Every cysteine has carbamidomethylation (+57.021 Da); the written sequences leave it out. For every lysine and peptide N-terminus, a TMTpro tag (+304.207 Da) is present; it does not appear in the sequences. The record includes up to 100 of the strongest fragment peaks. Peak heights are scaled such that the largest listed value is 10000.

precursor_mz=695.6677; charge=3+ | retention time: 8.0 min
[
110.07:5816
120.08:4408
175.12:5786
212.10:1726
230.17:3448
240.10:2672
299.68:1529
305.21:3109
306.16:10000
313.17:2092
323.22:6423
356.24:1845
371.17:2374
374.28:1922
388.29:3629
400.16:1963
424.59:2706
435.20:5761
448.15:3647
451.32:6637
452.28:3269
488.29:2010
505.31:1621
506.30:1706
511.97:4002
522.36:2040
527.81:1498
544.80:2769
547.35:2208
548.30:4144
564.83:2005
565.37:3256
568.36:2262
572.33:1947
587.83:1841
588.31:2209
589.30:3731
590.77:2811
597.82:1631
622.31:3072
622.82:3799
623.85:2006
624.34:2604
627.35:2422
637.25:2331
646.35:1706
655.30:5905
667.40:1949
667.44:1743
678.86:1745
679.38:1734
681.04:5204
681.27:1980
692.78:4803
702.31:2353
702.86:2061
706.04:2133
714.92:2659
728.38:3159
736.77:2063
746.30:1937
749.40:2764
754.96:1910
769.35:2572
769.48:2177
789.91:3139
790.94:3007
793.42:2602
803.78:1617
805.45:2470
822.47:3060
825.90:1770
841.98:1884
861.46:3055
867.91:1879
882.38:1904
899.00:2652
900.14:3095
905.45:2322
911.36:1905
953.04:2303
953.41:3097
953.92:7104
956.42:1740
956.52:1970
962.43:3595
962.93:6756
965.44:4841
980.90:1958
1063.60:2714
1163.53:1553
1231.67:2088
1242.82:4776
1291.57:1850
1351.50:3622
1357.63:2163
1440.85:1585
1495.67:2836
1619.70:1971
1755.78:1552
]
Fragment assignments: 175.12 is y1, 306.16 is y2, 435.20 is y3, 681.27 is y5, 911.36 is y7, 590.77 is y9++, 655.30 is y10++, 769.35 is y12++, 548.30 is b2, 905.45 is b5, 587.83 is b7++, 702.86 is b9++, 825.90 is b11++, 1163.53 is y9-NH3, 1291.57 is y10-H2O, 305.21 is cleaved tag
ID: NEIDELRTEMDEMR
Confidence: high
Modified residues: only the fixed ones; Theoretical neutral mass: 2083.9839 Da; Bond coverage: 8 of 13; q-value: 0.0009; From protein: Microtubule cross-linking factor 3 (MTCL3, Q5TF21); Protein's organism: Homo sapiens; Order not shown by the fragments: N1-E2, I3-D4, L6-R7, T8-E9, M10-D11

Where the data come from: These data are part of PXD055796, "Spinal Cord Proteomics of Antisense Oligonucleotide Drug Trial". Biological source: Homo sapiens. Sample conditions: run type: fraction series; material: spinal cord tissue; extract: high-pH reversed-phase peptide fraction; fraction: 25. Protease used: trypsin. Instrument = Orbitrap Astral; fragmentation = HCD.